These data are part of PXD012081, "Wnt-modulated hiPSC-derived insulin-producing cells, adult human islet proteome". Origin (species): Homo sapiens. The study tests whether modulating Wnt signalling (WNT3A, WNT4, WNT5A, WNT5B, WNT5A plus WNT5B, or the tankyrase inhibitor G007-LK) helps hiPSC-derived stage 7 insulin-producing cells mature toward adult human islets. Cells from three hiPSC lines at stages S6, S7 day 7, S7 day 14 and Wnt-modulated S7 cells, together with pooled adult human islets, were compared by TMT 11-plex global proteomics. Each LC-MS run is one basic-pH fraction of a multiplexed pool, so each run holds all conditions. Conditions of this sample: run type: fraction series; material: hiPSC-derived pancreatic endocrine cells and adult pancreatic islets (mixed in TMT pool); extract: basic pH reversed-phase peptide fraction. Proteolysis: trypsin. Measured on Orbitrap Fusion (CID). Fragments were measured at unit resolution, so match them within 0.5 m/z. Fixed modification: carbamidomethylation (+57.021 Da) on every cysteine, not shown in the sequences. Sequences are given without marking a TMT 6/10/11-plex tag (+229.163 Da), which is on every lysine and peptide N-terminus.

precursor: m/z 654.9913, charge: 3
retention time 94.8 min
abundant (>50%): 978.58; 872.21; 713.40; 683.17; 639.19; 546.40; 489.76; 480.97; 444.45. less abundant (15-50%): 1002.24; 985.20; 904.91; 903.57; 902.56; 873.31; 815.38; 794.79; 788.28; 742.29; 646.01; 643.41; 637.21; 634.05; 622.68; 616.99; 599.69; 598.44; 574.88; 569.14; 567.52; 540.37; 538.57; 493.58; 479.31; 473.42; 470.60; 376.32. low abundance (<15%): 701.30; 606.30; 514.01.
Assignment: VETCCVIGNYYSLR
Assignment confidence: 90%
Modifications: only the fixed ones | Elemental formula: C82[13C]4H136N21[15N]O26S2 | Theoretical neutral mass: 1961.9542 Da | Precursor error: -1.1 ppm | Explained intensity: 31% | Residues whose order the peaks leave open: V1-V6, S12-R14
Identified fragments:
y8^2: 493.58
y4: 538.57
b7^2: 546.40
b8^2: 574.88
y5: 701.30
b10^2: 713.40
b11^2: 794.79
y6: 815.38
y7: 872.21
y7 iso1: 873.31
b6: 978.58